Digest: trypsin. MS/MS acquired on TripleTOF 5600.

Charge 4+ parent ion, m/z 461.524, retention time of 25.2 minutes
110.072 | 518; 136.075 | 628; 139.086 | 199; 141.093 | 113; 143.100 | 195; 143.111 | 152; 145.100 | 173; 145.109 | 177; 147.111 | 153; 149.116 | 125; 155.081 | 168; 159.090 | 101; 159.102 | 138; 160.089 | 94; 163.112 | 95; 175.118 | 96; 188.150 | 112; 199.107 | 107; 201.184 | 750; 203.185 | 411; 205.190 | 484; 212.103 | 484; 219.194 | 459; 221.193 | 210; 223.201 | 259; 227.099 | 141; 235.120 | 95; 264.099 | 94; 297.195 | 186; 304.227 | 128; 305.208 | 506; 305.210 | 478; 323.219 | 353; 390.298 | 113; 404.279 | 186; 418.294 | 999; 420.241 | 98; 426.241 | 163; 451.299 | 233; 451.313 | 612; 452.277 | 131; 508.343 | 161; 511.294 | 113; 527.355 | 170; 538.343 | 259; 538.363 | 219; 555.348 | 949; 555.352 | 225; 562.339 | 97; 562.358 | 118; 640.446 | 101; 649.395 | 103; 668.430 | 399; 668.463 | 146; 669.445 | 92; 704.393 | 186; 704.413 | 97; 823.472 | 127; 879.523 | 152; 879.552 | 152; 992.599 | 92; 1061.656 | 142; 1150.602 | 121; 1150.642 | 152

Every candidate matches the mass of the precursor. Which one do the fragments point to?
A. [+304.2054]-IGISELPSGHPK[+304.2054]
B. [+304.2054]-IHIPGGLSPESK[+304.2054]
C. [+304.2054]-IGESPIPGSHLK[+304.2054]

Option B. Matched b and y ions: 2 for A, 8 for B and 2 for C.

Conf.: very strong, 99%
Ions assigned:
m/z 110.07: H immonium
m/z 212.10: int(PGG)
m/z 305.21: whole tag
m/z 390.30: a1
m/z 418.29: b1
m/z 426.24: y5^2+
m/z 451.31: y1
m/z 511.29: y7^2+
m/z 527.36: a2
m/z 538.34: y2
m/z 555.35: b2
m/z 640.45: a3
m/z 649.40: y3-H2O
m/z 668.43: b3
m/z 704.39: y11-H2O^2+
m/z 879.52: b6
m/z 992.60: b7
m/z 1061.66: b8-H2O